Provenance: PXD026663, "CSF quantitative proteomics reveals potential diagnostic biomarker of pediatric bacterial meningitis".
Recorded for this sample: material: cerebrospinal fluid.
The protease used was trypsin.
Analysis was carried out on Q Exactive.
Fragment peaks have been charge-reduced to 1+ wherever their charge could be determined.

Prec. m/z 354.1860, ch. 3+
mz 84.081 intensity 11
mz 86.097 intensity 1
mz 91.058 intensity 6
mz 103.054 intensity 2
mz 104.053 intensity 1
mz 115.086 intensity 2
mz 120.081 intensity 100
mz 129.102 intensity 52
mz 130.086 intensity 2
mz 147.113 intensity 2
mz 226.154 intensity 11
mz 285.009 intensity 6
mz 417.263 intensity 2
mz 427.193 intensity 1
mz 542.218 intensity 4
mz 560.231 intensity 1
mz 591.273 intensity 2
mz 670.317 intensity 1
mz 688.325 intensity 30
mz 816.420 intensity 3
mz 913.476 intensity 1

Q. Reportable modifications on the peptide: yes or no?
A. Negative.

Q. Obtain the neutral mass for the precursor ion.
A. That works out to 1059.536 Da: (m/z − 1.00728) × 3.

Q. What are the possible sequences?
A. FPKPGGSQDK
Conf.: confident, 99%

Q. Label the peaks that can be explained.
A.
| m/z | ion |
|---|---|
| 84.08 | imm. K-NH3 |
| 120.08 | imm. F |
| 129.10 | y1-H2O+ |
| 130.09 | y1-NH3+ |
| 147.11 | y1+ |
| 226.15 | PK internal |
| 427.19 | PGGSQ internal |
| 542.22 | PGGSQD internal |
| 591.27 | y6+ |
| 670.32 | y7-H2O+ |
| 688.33 | y7+ |
| 816.42 | y8+ |
| 913.48 | y9+ |

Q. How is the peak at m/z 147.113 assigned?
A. The peak at m/z 147.113 comes from y1+, that is, the last residue (K), charge 1+.